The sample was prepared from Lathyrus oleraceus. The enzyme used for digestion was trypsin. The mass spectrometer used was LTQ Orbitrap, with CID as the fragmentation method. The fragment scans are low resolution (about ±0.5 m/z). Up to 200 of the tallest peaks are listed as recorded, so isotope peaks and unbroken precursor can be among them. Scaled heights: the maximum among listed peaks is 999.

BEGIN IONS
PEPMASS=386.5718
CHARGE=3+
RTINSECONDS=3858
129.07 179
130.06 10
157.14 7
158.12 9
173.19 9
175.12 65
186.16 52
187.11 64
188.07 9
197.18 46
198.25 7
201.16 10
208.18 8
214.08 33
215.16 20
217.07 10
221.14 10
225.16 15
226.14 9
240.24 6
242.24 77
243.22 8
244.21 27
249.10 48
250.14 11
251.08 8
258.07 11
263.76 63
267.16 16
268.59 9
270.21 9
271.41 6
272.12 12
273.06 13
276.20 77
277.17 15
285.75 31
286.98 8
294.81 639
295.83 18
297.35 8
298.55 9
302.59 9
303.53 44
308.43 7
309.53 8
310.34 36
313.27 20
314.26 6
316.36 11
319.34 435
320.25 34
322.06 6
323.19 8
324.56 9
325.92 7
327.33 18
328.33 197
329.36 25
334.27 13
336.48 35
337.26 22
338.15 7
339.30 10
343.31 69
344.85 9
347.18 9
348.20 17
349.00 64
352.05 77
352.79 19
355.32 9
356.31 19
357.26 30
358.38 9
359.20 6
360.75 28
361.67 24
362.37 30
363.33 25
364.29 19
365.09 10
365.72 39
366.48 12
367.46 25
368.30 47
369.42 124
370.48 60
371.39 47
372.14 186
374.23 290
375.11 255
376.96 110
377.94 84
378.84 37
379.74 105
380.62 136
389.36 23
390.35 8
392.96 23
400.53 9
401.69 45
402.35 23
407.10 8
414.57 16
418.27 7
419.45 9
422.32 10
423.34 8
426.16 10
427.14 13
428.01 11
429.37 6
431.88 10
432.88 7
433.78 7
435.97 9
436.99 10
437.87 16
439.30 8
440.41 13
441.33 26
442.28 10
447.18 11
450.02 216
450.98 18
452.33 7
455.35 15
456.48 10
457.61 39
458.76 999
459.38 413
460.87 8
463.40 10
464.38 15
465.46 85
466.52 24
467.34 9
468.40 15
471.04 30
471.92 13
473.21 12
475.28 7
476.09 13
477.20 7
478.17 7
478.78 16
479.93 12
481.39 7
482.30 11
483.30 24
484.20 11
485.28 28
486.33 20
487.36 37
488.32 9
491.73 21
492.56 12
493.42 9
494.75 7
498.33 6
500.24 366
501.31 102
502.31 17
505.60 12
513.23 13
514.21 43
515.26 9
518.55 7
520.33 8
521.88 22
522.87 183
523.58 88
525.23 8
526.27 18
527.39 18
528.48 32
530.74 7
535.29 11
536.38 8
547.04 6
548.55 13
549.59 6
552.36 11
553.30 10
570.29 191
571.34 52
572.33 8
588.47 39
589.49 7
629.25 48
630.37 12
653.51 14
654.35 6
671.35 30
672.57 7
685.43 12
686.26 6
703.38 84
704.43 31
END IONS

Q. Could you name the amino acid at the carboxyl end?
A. The residue is arginine (R).

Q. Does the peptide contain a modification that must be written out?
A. No reportable modification.

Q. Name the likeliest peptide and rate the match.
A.
* LKNVDTIAKR: secure

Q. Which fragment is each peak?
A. 458.76 y(8)^2; 294.81 y(5)^2; 374.23 y(3); 570.29 b(5); 522.87 y(9)^2; 380.62 parent-18^3; 703.38 y(6); 242.24 b(2); 175.12 y(1); 571.34 b(5) iso1; 588.47 y(5); 487.36 y(4); 704.43 y(6) iso1; 671.35 b(6); 488.32 y(4) iso1; 589.49 y(5) iso1

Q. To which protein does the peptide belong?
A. ATP synthase subunit O, mitochondrial (KIW84_055786, A0A9D5AKD5, Pisum sativum), residues 145 to 154.

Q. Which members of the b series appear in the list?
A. b2, b5 and b6.

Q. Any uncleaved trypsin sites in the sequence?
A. The missed-cleavage count is 2, with no cut after K2 and K9.